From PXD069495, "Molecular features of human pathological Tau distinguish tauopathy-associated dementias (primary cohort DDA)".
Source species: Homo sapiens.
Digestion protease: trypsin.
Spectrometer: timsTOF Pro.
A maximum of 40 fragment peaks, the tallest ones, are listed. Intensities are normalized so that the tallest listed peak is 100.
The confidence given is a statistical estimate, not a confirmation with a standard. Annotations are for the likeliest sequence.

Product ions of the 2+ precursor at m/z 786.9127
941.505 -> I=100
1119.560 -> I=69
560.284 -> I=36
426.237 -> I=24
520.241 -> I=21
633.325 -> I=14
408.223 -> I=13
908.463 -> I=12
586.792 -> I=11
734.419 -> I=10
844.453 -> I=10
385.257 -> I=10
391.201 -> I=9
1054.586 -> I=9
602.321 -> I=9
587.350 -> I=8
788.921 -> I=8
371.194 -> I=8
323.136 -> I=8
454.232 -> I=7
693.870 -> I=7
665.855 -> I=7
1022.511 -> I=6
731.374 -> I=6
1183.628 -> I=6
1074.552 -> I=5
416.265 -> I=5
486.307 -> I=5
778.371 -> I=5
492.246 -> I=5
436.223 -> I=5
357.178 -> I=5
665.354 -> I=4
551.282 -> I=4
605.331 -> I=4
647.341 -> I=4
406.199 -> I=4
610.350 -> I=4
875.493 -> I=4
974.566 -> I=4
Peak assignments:
385.257	y3 +PLR
486.307	y4 +T
587.350	y5 +T
734.419	y6 +F
908.463	y7 +C[Propionamide]
1022.511	y8 +N
1119.560	y9 +P
560.284	y9++
665.354	y11++ +PL
693.870	y12++ +G
454.232	b5
551.282	b6 +P
323.136	b4-H2O
436.223	b5-H2O
426.237	a5
665.855	y11++ M+1
Leading candidate: EGGPLPNC[Propionamide]FTTPLR
Confidence: 90%
Other possibilities: -
Theoretical neutral mass: 1571.7766 Da; Bond coverage: 9 of 13; Protein: A-kinase anchor protein 10, mitochondrial (AKAP10, O43572); Residues: 468-481; Protein's organism: Homo sapiens; Stretches of unproven order: E1-G2, P4-L5, P12-R14